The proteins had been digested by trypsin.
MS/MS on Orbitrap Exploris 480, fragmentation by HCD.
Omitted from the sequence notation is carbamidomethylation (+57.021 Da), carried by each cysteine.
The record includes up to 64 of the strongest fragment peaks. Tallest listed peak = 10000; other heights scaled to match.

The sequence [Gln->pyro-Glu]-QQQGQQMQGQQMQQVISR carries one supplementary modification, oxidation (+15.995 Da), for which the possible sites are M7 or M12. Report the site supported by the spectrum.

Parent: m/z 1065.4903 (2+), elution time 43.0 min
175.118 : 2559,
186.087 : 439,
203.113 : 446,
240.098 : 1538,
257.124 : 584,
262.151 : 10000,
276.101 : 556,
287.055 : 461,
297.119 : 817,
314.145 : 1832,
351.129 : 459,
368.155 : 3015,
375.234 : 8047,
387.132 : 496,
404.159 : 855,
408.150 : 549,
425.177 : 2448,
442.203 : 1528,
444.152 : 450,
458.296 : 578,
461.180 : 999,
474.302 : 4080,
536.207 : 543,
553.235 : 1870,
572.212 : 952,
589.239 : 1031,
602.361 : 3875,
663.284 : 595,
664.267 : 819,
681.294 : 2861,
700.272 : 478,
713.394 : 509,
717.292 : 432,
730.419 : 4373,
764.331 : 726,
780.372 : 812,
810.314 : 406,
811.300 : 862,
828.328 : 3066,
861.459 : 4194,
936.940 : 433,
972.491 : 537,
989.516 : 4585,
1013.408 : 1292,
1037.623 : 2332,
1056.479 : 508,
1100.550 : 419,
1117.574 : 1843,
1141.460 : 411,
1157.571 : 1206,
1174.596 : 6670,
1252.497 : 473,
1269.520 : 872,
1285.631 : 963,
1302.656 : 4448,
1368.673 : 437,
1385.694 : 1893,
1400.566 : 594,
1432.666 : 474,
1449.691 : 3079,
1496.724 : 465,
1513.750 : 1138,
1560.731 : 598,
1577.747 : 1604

The site is M7, that is, [Gln->pyro-Glu]-QQQGQQM[Oxidation]QGQQMQQVISR. M7 fits y8 at 989.516, y10 at 1174.596 and y11 at 1302.656; the alternative, M12, fails to.

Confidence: 0.99
What each peak is:
mz,ion
175.12,y1
186.09,int QG
240.10,b2
257.12,int QQ
262.15,y2
276.10,int QM[Oxidation]
314.15,int QQG
351.13,b3-NH3
368.16,b3
375.23,y3
404.16,int QQM[Oxidation]
408.15,b4-NH3
425.18,b4
442.20,int QQGQ
461.18,int GQQM[Oxidation]
474.30,y4
536.21,b5-NH3
553.24,b5
602.36,y5
663.28,b6-H2O
664.27,b6-NH3
681.29,b6
713.39,y6-NH3
730.42,y6
764.33,b7-CH4SO
780.37,y13-H2O²⁺
810.31,b7-H2O
811.30,b7-NH3
828.33,b7
861.46,y7
936.94,y16-H2O²⁺
972.49,y8-NH3
989.52,y8
1013.41,b9
1056.48,p-H2O²⁺
1100.55,y9-NH3
1117.57,y9
1141.46,b10
1157.57,y10-NH3
1174.60,y10
1252.50,b11-NH3
1269.52,b11
1285.63,y11-NH3
1302.66,y11
1385.69,y12-CH4SO
1400.57,b12
1432.67,y12-NH3
1449.69,y12
1513.75,y13-CH4SO
1560.73,y13-NH3
1577.75,y13